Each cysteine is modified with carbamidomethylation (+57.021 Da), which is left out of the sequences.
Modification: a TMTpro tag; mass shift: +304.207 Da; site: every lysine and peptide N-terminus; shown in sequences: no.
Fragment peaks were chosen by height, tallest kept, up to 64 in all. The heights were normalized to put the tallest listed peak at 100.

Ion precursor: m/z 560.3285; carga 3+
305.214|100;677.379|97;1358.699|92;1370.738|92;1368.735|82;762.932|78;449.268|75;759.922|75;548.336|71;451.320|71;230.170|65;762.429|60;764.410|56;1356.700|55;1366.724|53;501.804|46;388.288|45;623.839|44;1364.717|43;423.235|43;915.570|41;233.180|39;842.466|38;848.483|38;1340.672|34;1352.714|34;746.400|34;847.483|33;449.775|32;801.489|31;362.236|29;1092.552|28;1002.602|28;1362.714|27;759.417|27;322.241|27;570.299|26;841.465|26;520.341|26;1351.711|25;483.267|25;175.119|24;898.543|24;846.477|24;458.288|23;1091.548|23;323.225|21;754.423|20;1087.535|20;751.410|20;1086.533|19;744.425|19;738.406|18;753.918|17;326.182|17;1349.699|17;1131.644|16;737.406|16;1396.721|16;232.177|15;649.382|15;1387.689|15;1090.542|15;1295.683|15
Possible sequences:
1. GSVESPPNRK: almost certain
Mods: only the fixed ones
Chemical formula: C60[13C]14H125N17[15N]4O22
Theoretical neutral mass: 1677.9659 Da
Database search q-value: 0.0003
Ions assigned:
305.214	cleaved tag
677.379	b4+
449.268	b2+
548.336	b3+
451.320	y1+
764.410	b5+
501.804	y6++
915.570	y5+
746.400	b5-H2O+
449.775	y5-NH3++
801.489	y4-NH3+
362.236	b1+
1002.602	y6+
520.341	a3+
898.543	y5-NH3+
458.288	y5++
1131.644	y7+
649.382	a4+

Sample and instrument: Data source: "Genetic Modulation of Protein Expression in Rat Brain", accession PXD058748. The biological source of the sample is Rattus norvegicus. Experimental condition: material: whole brain. For digestion, trypsin was used. The peptide ions were fragmented by HCD; the mass spectrometer was Orbitrap Fusion.